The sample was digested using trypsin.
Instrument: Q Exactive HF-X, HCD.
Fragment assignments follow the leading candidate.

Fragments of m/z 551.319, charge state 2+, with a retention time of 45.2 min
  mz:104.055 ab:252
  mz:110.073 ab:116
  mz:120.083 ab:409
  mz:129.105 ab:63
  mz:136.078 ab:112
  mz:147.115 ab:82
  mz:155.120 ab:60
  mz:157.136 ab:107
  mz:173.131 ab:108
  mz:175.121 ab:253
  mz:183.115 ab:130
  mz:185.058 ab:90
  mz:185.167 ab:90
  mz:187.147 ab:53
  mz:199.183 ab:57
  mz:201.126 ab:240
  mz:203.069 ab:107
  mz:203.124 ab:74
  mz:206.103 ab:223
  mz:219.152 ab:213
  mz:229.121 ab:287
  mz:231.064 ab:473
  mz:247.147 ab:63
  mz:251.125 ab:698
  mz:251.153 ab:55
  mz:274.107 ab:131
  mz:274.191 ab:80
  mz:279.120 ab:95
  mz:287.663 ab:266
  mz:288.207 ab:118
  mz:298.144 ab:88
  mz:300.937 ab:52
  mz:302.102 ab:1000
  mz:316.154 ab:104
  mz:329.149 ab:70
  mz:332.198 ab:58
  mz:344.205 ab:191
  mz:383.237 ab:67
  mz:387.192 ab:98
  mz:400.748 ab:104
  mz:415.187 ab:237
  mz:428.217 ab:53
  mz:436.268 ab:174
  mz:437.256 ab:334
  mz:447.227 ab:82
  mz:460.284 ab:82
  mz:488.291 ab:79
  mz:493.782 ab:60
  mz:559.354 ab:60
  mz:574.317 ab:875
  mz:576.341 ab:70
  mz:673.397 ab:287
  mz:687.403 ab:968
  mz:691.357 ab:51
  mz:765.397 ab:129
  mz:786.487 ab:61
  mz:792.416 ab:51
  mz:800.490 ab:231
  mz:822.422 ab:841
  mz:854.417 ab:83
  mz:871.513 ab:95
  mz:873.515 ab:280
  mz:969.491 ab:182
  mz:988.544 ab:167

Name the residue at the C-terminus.
Lysine [K].

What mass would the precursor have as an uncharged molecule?
From (m/z − 1.00728) × 2 we get 1100.623 Da.

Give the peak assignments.
147.115,y1
460.284,y4
559.354,y5
673.397,y6
786.487,y7
873.515,y8
988.544,y9
229.121,b2
316.154,b3
129.105,y1-H2O
298.144,b3-H2O
201.126,a2

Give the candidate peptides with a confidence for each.
LDSINVDVVK
Certainty: secure
Competing matches: -
Further peaks fit a co-eluting peptide: MFGGGYAELR/2 at m/z 550.77, with y1 175.121, b2 279.120, y2 288.207, y4 488.291, y7 765.397, y8 822.422, y9 969.491